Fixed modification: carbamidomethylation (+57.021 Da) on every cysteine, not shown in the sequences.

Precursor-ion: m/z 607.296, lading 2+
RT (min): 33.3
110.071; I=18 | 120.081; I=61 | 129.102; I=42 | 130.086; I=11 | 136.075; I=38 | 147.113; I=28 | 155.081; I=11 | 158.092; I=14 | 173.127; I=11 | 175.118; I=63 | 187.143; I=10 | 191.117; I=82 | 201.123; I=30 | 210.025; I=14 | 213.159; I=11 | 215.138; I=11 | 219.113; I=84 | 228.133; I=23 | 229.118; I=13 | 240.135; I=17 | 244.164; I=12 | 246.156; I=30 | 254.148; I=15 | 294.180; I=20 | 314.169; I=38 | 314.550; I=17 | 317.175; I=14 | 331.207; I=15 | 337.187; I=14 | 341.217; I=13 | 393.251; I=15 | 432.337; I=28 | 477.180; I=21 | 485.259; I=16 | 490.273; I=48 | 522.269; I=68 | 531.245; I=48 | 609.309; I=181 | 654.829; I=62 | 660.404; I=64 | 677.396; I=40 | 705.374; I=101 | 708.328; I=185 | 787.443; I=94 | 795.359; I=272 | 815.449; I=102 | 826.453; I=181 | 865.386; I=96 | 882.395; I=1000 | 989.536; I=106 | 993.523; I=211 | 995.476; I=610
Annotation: [(175.118, "y1 +R"), (246.156, "y2 +A"), (522.269, "y4 +FE"), (708.328, "y6 +GE"), (795.359, "y7 +S"), (882.395, "y8 +S"), (995.476, "y9 +L"), (219.113, "b2 +AF"), (158.092, "y1-NH3"), (191.117, "a2"), (173.127, "int(LS-CO)"), (201.123, "int(LS)"), (120.081, "immonium F")]
Candidate: AFLSSGEFEAR
Match confidence: very high, 99%
Formula: C54H80N14O18; Matched intensity: 58%; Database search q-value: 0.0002; Source protein: RAP domain-containing protein (CHLRE_02g109050v5, A0A2K3E2S5); Residues: 352-362; Protein's organism: Chlamydomonas reinhardtii; Order not fixed by the main ion series: A1-F2, G6-E7, F8-E9

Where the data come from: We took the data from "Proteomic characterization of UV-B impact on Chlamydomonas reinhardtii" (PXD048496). The sample originates from Chlamydomonas reinhardtii. Conditions of this sample: material: cells, membrane-enriched pellet; treatment: UV-B; time: 16 h; medium: High Salt Medium. Proteolysis was carried out with trypsin. Run on Q Exactive HF.